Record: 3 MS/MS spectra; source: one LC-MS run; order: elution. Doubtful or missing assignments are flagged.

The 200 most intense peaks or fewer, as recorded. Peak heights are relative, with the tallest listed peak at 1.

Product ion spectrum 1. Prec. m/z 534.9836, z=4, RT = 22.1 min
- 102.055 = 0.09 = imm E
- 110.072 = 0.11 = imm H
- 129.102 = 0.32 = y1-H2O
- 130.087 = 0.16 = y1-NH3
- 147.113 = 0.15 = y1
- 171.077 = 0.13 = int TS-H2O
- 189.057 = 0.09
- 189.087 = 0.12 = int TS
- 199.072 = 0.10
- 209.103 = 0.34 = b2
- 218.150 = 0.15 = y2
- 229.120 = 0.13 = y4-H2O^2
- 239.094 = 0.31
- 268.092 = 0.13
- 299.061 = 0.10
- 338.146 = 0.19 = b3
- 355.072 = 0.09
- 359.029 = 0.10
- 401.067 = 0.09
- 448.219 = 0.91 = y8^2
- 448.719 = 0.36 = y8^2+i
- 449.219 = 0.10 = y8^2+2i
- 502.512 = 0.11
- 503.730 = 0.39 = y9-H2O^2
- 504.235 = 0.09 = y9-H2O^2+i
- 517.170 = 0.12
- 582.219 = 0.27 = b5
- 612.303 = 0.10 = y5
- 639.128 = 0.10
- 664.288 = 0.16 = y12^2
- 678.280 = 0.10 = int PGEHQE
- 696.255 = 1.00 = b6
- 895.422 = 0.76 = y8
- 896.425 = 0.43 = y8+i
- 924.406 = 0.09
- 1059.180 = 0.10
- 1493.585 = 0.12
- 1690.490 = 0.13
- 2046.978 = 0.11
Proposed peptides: {"AHEN(+0.98)ENIDTSEPGEHQEAK selected as M+1": "likely", "AHENEN(+0.98)IDTSEPGEHQEAK selected as M+1": "long shot"}

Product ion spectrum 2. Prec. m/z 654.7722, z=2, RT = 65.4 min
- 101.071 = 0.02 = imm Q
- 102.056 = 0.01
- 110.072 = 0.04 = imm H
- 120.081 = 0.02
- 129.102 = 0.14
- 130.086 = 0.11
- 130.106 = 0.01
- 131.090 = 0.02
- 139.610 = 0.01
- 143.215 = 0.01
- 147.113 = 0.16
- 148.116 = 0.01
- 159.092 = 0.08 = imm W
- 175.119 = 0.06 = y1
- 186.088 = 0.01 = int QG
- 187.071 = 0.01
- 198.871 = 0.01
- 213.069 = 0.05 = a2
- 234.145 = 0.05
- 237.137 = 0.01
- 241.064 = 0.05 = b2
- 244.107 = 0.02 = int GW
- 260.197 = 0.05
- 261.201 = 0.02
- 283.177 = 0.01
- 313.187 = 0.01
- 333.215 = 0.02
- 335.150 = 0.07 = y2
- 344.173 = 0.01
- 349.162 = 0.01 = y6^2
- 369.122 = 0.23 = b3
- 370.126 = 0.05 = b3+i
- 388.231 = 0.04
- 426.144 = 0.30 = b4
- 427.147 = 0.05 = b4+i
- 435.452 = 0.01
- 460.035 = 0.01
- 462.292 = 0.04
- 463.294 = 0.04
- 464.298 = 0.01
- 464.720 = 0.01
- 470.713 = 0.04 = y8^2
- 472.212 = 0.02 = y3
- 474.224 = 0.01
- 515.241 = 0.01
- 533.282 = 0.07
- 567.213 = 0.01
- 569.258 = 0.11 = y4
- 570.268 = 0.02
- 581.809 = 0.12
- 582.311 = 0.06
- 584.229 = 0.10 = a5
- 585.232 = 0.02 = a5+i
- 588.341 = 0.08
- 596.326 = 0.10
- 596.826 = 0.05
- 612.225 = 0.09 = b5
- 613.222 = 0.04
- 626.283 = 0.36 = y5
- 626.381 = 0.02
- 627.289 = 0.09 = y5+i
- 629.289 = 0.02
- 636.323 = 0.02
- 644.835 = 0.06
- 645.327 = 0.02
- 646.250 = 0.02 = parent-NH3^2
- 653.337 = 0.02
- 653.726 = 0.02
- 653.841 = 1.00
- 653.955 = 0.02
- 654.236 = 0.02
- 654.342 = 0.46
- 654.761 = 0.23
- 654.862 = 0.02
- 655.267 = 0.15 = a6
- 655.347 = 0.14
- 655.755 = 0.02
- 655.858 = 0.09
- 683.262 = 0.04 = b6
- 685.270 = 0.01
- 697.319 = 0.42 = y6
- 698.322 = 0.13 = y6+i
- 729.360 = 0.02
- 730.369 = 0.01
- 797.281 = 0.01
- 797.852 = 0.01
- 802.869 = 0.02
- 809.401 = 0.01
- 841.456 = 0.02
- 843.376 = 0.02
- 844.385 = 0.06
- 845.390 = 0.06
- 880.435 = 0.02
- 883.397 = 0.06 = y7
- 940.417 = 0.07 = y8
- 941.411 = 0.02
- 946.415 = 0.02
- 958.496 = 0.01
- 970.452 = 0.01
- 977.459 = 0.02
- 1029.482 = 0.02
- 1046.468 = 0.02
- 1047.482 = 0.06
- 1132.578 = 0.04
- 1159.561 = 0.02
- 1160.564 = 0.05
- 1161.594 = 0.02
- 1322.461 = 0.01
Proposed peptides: {"C(+39.99)PQGWAGPHC(+57.02)R": "likely"}

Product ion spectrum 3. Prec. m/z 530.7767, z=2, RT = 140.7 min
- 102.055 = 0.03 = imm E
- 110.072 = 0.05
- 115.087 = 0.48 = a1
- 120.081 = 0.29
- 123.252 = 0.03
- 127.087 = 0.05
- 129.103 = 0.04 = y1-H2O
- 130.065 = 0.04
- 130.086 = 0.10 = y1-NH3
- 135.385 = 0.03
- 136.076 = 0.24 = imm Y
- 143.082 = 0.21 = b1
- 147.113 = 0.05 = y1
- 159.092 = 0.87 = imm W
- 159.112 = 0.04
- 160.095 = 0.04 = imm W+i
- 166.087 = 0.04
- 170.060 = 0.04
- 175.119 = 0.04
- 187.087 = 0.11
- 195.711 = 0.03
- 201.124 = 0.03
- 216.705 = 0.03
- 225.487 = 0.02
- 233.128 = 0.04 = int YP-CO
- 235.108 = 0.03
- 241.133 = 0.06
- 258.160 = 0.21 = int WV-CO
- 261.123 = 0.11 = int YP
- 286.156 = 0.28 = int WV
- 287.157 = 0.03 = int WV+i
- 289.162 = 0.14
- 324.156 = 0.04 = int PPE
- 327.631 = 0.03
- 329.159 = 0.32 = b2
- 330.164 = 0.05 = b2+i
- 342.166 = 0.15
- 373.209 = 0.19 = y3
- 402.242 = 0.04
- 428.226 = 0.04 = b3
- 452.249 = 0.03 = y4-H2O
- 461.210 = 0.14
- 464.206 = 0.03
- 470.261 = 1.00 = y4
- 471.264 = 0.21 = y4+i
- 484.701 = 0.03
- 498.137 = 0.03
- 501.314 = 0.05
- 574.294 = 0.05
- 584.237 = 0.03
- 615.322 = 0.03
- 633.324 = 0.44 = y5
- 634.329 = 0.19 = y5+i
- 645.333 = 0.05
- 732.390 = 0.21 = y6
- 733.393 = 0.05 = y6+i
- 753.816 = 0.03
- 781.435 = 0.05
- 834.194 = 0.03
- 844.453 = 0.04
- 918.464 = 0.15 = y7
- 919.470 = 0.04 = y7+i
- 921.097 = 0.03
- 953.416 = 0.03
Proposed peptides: {"(+43.01)-VWVYPPEK": "very likely"}
Modifications: carbamylation on the N-terminus; Residues the ladder does not order: P6-E7

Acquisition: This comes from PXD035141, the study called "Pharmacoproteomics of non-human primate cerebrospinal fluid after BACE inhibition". Taxonomy: Macaca mulatta. The sample: material: cerebrospinal fluid. For digestion, trypsin was used. Acquisition details: instrument Q Exactive, fragmentation HCD.